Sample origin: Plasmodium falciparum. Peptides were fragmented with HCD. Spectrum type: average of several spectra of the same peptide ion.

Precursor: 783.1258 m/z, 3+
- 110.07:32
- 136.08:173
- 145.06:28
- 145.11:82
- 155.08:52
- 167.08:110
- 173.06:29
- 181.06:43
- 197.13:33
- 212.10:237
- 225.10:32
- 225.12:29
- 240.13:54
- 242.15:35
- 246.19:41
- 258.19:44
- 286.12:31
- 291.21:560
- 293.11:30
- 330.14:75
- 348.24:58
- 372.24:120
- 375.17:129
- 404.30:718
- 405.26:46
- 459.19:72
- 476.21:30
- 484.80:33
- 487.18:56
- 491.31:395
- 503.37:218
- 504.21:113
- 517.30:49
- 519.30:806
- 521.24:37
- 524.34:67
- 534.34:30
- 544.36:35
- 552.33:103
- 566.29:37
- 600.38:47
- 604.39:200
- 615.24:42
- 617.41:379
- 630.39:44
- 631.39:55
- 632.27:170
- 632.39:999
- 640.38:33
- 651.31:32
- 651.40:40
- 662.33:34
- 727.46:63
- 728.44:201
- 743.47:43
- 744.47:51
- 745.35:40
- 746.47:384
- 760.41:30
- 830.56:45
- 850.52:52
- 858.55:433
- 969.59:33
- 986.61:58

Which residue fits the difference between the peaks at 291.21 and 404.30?
Difference 113.09, in line with leucine or isoleucine (L/I) (residue mass 113.08).

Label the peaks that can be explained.
291.21: y1
404.30: y2
503.37: y3
617.41: y4
986.61: y7
258.19: b1
372.24: b2
519.30: b3
632.39: b4
858.55: b6
600.38: y4-NH3
969.59: y7-NH3
727.46: b5-H2O
728.44: b5-NH3
491.31: a3
604.39: a4
830.56: a6
212.10: internal-PN
242.15: internal-QL
293.11: internal-YE
375.17: internal-PNY
504.21: internal-PNYE
632.27: internal-PNYEQ
745.35: internal-PNYEQL
136.08: imm Y
145.11: whole tag

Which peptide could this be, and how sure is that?
[iTRAQ4plex]-INFILIPNYEQLQNVLK[iTRAQ4plex] - near certain, 99%

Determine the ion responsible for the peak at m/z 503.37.
The ion at m/z 503.37 is y3, corresponding to the last 3 residues (VLK), charge 1+.

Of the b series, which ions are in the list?
b1, b2, b3, b4 and b6.

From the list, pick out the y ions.
y1, y2, y3, y4 and y7.